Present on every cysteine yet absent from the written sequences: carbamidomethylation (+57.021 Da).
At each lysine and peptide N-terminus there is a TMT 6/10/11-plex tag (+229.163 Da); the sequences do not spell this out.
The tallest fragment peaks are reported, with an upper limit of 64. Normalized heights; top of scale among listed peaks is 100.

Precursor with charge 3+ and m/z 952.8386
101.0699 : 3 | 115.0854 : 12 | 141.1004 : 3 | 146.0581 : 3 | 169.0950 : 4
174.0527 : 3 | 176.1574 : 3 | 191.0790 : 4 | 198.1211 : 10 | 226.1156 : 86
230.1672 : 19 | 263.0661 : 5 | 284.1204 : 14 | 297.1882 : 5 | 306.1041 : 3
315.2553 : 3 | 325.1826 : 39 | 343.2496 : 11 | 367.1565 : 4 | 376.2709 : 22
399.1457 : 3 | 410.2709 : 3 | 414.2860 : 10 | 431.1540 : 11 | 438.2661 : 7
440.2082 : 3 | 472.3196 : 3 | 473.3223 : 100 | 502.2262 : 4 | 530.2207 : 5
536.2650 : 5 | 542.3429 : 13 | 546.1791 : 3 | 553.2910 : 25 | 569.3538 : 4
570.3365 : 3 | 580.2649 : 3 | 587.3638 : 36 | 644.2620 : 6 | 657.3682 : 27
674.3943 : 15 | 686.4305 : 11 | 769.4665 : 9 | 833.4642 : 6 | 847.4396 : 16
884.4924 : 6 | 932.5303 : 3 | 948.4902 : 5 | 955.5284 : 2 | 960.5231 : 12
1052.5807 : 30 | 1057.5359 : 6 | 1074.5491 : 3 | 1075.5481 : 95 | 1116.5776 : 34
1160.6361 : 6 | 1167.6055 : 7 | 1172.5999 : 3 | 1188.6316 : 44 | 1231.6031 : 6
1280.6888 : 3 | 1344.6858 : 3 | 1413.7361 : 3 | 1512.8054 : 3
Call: LAQDW(kyn)LDIPQVLDPADM(ox)VNPK (strong)
Mods: oxidation to kynurenine on W5 and oxidation on M17; Intensity explained: 91%; From protein: Calponin-homology (CH) domain-containing protein (NEMVEDRAFT_v1g239614, A7RNL3); Location: 552-572; Protein's organism: Nematostella vectensis
Fragment assignments: immonium Q (101.0699); PA-CO internal (141.1004); PA internal (169.0950); PQ-CO internal (198.1211); PQ internal (226.1156); intact tag (230.1672); DM(ox) internal (263.0661); DPA internal (284.1204); DW(kyn) internal (306.1041); a1 (315.2553); PQV internal (325.1826); b1 (343.2496); y1 (376.2709); DPAD internal (399.1457); b2 (414.2860); PADM(ox) internal (431.1540); IPQV internal (438.2661); y2 (473.3223); PADM(ox)V internal (530.2207); b3 (542.3429); PQVLD internal (553.2910); y3-H2O (569.3538); y3-NH3 (570.3365); y3 (587.3638); PADM(ox)VN internal (644.2620); b4 (657.3682); y4 (686.4305); y5-CH4SO (769.4665); y5 (833.4642); b5 (847.4396); y6-CH4SO (884.4924); a6 (932.5303); y6 (948.4902); y7-CH4SO (955.5284); b6 (960.5231); y8-CH4SO (1052.5807); b7-H2O (1057.5359); b7 (1075.5481); y8 (1116.5776); a8 (1160.6361); y9-CH4SO (1167.6055); b8 (1188.6316); y9 (1231.6031); y10-CH4SO (1280.6888); y10 (1344.6858); b10 (1413.7361); b11 (1512.8054)

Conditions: Sample: Nematostella vectensis. The sample: material: decellularized mesoglea (extracellular matrix). Proteins were subjected to digestion with trypsin. For these measurements the instrument was Q Exactive.